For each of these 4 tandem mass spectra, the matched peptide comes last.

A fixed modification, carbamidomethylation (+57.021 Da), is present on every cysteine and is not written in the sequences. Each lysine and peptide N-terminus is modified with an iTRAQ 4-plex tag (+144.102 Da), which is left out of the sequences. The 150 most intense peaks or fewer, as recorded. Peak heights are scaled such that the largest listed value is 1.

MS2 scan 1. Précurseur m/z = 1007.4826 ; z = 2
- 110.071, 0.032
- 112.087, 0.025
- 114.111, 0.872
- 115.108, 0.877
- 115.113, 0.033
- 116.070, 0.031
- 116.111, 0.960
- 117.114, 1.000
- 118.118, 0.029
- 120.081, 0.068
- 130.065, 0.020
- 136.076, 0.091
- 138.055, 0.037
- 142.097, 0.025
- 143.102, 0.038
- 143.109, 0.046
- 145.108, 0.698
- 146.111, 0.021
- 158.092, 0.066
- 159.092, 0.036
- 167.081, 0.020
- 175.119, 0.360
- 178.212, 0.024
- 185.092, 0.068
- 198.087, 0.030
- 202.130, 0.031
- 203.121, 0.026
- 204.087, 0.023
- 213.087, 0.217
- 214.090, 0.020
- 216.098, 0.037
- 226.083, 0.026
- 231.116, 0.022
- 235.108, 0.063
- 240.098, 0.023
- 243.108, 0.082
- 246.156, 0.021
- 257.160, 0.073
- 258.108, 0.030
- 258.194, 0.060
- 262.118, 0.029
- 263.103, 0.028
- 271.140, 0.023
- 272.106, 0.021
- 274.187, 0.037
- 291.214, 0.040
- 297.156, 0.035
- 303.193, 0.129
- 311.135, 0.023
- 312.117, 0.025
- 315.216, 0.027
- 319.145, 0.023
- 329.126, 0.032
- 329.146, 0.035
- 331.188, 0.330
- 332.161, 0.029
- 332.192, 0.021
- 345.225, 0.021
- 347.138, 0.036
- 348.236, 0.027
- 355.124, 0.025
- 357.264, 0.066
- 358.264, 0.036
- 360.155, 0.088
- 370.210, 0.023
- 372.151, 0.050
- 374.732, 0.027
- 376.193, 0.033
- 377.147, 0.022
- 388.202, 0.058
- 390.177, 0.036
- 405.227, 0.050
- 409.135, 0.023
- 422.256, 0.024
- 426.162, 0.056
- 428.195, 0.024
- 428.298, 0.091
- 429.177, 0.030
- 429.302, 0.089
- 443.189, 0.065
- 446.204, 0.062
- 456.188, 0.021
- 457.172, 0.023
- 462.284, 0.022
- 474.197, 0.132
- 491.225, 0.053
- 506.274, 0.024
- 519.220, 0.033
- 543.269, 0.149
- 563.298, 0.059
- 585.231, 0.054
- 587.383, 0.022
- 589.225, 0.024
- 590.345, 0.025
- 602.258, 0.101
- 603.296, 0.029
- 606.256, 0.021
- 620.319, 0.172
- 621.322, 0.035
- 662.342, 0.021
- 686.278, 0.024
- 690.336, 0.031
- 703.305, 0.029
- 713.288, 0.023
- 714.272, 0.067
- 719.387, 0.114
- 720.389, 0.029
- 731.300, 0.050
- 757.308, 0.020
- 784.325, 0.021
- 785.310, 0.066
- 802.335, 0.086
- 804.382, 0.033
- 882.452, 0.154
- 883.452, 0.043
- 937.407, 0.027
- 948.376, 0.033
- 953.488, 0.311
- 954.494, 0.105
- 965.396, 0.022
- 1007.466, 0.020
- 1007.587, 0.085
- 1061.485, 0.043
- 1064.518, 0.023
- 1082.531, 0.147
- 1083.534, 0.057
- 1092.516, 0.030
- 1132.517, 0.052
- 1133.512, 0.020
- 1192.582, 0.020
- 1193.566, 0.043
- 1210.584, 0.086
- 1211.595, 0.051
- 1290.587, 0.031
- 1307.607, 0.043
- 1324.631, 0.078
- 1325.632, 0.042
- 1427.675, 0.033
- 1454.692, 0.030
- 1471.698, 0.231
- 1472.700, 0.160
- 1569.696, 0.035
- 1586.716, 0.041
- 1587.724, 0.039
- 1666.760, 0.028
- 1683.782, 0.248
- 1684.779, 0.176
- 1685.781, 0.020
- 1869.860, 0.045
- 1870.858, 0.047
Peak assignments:
m/z 175.119: y(1) +R
m/z 274.187: y(2) +V
m/z 405.227: y(3) +M
m/z 506.274: y(4) +T
m/z 563.298: y(5) +G
m/z 620.319: y(6) +G
m/z 719.387: y(7) +V
m/z 882.452: y(8) +Y
m/z 953.488: y(9) +A
m/z 1082.531: y(10) +E
m/z 1210.584: y(11) +Q
m/z 1324.631: y(12) +N
m/z 1471.698: y(13) +F
m/z 1586.716: y(14) +D
m/z 1683.782: y(15) +P
m/z 331.188: b(1) +W
m/z 543.269: b(3) +PD
m/z 690.336: b(4) +F
m/z 804.382: b(5) +N
m/z 1061.485: b(7) +QE
m/z 1132.517: b(8) +A
m/z 158.092: y(1)-NH3
m/z 257.160: y(2)-NH3
m/z 388.202: y(3)-NH3
m/z 603.296: y(6)-NH3
m/z 1064.518: y(10)-H2O
m/z 1192.582: y(11)-H2O
m/z 1193.566: y(11)-NH3
m/z 1307.607: y(12)-NH3
m/z 1569.696: y(14)-NH3
m/z 1666.760: y(15)-NH3
m/z 303.193: a(1)
m/z 662.342: a(4)
m/z 185.092: int PD-CO
m/z 198.087: int GGT-H2O
m/z 203.121: int MV-CO
m/z 213.087: int PD
m/z 216.098: int GGT
m/z 231.116: int MV
m/z 235.108: int AY
m/z 240.098: int QE-H2O
m/z 243.108: int NQ
m/z 258.108: int QE
m/z 262.118: int FN
m/z 263.103: int DF
m/z 311.135: int QEA-H2O
m/z 329.146: int QEA
m/z 332.161: int TMV
m/z 347.138: int GGTM
m/z 360.155: int PDF
m/z 372.151: int NQE
m/z 377.147: int DFN
m/z 390.177: int FNQ
m/z 443.189: int NQEA
m/z 474.197: int PDFN
m/z 519.220: int FNQE
m/z 602.258: int PDFNQ
m/z 731.300: int PDFNQE
m/z 112.087: immonium R-NH3
m/z 120.081: immonium F
m/z 136.076: immonium Y
m/z 159.092: immonium W
m/z 145.108: intact tag
m/z 114.111: reporter
m/z 115.108: reporter
m/z 115.113: reporter
m/z 116.111: reporter
m/z 117.114: reporter
m/z 118.118: reporter 13C
m/z 146.111: intact tag 13C
m/z 214.090: int PD 13C
m/z 332.192: b(1) 13C
m/z 621.322: y(6) 13C
m/z 720.389: y(7) 13C
m/z 883.452: y(8) 13C
m/z 954.494: y(9) 13C
m/z 1083.534: y(10) 13C
m/z 1133.512: b(8) 13C
m/z 1211.595: y(11) 13C
m/z 1325.632: y(12) 13C
m/z 1472.700: y(13) 13C
m/z 1587.724: y(14) 13C
m/z 1684.779: y(15) 13C
m/z 1685.781: y(15) 13C2
Peptide: WPDFNQEAYVGGTMVR
Match probability: 0.99
Theoretical neutral mass: 2012.9536 Da; Precursor error: -1.5 ppm; Species: Mus musculus

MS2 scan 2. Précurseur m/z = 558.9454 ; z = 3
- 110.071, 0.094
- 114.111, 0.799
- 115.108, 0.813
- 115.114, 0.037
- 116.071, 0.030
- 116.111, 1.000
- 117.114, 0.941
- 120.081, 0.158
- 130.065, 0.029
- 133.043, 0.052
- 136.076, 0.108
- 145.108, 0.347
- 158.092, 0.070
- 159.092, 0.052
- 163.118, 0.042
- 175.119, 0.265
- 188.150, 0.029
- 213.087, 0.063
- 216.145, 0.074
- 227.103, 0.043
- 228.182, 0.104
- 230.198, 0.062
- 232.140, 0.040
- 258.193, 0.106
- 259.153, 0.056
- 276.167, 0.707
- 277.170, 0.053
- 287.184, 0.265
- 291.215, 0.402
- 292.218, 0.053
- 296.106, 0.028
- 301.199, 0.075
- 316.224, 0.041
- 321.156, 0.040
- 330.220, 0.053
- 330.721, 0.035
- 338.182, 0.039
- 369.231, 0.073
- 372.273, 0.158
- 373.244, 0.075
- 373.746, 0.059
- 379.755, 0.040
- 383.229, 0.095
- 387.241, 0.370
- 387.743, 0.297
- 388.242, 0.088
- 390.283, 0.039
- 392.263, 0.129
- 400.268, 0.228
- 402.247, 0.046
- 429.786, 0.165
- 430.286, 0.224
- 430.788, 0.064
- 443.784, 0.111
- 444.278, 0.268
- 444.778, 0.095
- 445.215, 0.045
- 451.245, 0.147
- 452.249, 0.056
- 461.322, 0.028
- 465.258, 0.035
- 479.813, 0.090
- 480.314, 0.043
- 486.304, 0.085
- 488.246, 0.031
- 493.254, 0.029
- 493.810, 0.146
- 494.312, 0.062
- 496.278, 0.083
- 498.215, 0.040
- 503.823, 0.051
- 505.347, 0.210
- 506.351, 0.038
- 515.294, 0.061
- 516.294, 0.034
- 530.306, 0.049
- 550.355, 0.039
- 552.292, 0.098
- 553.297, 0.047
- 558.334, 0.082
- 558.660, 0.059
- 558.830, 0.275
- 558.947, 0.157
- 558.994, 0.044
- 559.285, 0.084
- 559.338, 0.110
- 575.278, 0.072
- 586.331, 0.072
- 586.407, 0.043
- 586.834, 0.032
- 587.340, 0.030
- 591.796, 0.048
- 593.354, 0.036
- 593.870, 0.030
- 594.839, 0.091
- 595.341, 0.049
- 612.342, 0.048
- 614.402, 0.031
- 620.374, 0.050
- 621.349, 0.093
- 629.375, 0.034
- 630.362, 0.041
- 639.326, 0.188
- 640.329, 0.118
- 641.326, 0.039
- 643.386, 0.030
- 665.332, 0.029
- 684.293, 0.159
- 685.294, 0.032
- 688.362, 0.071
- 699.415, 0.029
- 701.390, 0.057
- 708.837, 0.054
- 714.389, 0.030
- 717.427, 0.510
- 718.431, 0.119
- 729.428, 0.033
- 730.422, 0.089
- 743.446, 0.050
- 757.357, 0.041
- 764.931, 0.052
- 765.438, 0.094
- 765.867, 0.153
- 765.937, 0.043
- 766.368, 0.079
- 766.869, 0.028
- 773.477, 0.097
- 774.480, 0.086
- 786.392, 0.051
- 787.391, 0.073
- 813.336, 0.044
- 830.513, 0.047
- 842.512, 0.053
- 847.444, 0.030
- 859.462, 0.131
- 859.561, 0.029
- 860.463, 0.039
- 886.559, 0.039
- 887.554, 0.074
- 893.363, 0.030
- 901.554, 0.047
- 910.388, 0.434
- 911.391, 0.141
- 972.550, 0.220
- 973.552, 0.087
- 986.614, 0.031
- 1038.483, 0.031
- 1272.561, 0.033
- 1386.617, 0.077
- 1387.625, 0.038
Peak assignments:
m/z 175.119: y(1) +R
m/z 338.182: y(2) +Y
m/z 498.215: y(3) +C
m/z 684.293: y(4) +W
m/z 813.336: y(5) +E
m/z 910.388: y(6) +P
m/z 591.796: y(7)^2 +K
m/z 665.332: y(8)^2 +F
m/z 259.153: b(1) +N
m/z 493.254: b(3) +SF
m/z 383.229: b(4)^2 +K
m/z 496.278: b(6)^2 +PE
m/z 158.092: y(1)-NH3
m/z 321.156: y(2)-NH3
m/z 893.363: y(6)-NH3
m/z 465.258: a(3)
m/z 558.947: precursor^3
m/z 120.081: immonium F
m/z 133.043: immonium C(cam)
m/z 136.076: immonium Y
m/z 159.092: immonium W
m/z 145.108: intact tag
m/z 114.111: reporter
m/z 115.108: reporter
m/z 115.114: reporter
m/z 116.111: reporter
m/z 117.114: reporter
m/z 559.285: precursor^3 13C
m/z 685.294: y(4) 13C
m/z 911.391: y(6) 13C
Peptide: NSFKPEWCYR
Match probability: 0.99
Theoretical neutral mass: 1673.8228 Da; Precursor error: -5.0 ppm; Species: Mus musculus

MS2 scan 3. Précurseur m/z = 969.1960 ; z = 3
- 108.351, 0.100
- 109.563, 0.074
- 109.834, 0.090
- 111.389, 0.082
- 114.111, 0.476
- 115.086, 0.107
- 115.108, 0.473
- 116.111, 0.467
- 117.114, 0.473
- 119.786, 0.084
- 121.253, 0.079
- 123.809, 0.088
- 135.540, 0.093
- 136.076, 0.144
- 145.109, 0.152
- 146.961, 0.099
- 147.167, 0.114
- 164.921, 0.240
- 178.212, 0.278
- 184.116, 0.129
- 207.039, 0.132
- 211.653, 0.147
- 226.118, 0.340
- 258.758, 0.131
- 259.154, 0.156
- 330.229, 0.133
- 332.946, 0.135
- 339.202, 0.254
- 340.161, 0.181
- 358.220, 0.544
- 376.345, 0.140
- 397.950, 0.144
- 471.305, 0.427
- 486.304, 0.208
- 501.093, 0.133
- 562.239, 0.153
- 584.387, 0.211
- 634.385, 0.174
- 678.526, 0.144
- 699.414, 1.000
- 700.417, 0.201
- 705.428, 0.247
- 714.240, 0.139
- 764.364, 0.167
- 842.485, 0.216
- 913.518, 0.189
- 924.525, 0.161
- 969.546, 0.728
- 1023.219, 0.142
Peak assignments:
m/z 634.385: y(4)
m/z 705.428: y(5) +A
m/z 842.485: y(6) +H
m/z 913.518: y(7) +A
m/z 259.154: b(1) +N
m/z 358.220: b(2) +V
m/z 471.305: b(3) +L
m/z 584.387: b(4) +L
m/z 699.414: b(5) +D
m/z 924.525: b(7) +PQ
m/z 330.229: a(2)
m/z 226.118: int PQ
m/z 339.202: int PQL
m/z 340.161: int PGGGA
m/z 145.109: intact tag
m/z 114.111: reporter
m/z 115.108: reporter
m/z 116.111: reporter
m/z 117.114: reporter
m/z 700.417: b(5) 13C
Peptide: NVLLDPQLVPGGGASEMAVAHALTEK
Match probability: 0.90
Theoretical neutral mass: 2904.5623 Da; Precursor error: +1.3 ppm; Species: Mus musculus

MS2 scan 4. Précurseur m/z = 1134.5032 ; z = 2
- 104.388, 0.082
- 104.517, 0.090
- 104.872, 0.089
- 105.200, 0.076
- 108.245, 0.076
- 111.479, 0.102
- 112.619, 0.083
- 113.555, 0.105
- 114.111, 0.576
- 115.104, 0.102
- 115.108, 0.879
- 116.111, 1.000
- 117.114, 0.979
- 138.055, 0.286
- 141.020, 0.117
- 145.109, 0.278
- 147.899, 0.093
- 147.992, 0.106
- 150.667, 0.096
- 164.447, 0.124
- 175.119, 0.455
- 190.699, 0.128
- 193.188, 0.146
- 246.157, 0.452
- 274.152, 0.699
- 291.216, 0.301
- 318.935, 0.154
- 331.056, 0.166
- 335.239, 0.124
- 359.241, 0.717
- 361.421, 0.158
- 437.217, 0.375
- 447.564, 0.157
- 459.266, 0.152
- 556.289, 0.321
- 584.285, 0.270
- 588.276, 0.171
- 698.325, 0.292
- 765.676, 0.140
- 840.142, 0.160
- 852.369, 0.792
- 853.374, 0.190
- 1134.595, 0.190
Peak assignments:
m/z 175.119: y(1) +R
m/z 246.157: y(2) +A
m/z 359.241: y(3) +L
m/z 852.369: y(7)
m/z 274.152: b(1) +E
m/z 437.217: b(2) +Y
m/z 584.285: b(3) +F
m/z 698.325: b(4) +N
m/z 588.276: y(5)-NH3
m/z 556.289: a(3)
m/z 145.109: intact tag
m/z 114.111: reporter
m/z 115.104: reporter
m/z 115.108: reporter
m/z 116.111: reporter
m/z 117.114: reporter
m/z 853.374: y(7) 13C
Peptide: EYFNSSTNLTDSCMDLAR
Match probability: 0.90
Theoretical neutral mass: 2266.9956 Da; Precursor error: -1.7 ppm; Species: Mus musculus

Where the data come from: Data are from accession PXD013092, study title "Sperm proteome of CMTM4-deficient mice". The sample under study is from Mus musculus. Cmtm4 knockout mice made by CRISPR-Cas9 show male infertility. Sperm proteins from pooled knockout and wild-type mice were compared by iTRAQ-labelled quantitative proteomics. Sample details: material: sperm; itraq mix: Cmtm4 knockout and wild type. Peptides were generated by digestion with trypsin. Instrument of acquisition: Q Exactive.